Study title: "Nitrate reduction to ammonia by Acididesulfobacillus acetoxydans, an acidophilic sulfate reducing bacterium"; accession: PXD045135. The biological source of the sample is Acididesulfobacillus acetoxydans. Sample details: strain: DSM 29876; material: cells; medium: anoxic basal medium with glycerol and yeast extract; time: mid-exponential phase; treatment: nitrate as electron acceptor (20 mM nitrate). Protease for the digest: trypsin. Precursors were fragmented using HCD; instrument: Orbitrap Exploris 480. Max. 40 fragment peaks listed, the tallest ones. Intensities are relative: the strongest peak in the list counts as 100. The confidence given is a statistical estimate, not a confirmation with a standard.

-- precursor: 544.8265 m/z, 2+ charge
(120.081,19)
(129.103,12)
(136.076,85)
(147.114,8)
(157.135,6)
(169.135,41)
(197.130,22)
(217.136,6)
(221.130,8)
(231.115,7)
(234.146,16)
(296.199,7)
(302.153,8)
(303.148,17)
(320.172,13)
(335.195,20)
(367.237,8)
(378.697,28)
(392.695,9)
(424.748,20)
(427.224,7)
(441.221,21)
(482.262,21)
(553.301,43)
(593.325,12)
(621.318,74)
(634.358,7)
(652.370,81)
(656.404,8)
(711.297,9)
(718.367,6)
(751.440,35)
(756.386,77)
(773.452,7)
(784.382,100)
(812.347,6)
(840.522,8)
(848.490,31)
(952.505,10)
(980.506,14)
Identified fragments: 147.114 [y1 +K]; 656.404 [y6]; 840.522 [y8 +AL]; 129.103 [y1-H2O]; 231.115 [b2-H2O]; 302.153 [b3-H2O]; 221.130 [a2]; 120.081 [F immonium]
Candidate sequences:
- FTALGPLLEK (confidence 0.90)
Modifications: none; Theoretical neutral mass: 1087.6277 Da; Protein match: nitrate reductase (quinone) (DEACI_1355, A0A8S0WF62); Position in protein: 891-900; Order taken from the database: F1-T2, A3-L4, G5-E9
Probably mixed in: YRPFGYPVVAFTSK (3+), giving 234.146 [y2]; 320.172 [b2]; 335.195 [y3]; 482.262 [y4]; 553.301 [y5]; 621.318 [b5]; 652.370 [y6]; 784.382 [b6]; 848.490 [y8]; 980.506 [b8]